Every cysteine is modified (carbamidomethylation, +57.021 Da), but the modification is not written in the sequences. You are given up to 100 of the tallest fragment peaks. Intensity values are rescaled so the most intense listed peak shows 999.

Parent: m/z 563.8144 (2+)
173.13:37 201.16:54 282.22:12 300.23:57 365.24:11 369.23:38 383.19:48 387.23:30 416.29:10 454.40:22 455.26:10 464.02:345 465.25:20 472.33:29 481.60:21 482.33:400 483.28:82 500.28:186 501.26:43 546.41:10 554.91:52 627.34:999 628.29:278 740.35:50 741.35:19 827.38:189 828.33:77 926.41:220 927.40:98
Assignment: TVVSIPNGPSR - secure, 99%
Intensity explained: 96%
Bond coverage: 5 of 10
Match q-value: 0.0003
Precursor neutral mass: 1125.614 Da
Fragment ions: 416.29 y4, 627.34 y6, 740.35 y7, 827.38 y8, 926.41 y9, 464.02 y9++, 201.16 b2, 300.23 b3, 387.23 b4, 500.28 b5, 282.22 b3-H2O, 369.23 b4-H2O, 482.33 b5-H2O, 173.13 a2, 472.33 a5, 554.91 precursor-H2O++, 483.28 b5-H2O iso1, 501.26 b5 iso1, 628.29 y6 iso1, 741.35 y7 iso1, 828.33 y8 iso1, 927.40 y9 iso1

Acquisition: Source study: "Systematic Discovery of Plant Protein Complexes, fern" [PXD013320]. Sample origin: Ceratopteris richardii. Sample conditions: run type: fraction series; material: frond extract; extract: native extract, size exclusion chromatography. Protein cleavage by trypsin. Tandem mass spectra were obtained on Orbitrap Fusion. Fragments were measured at unit resolution, so match them within 0.5 m/z.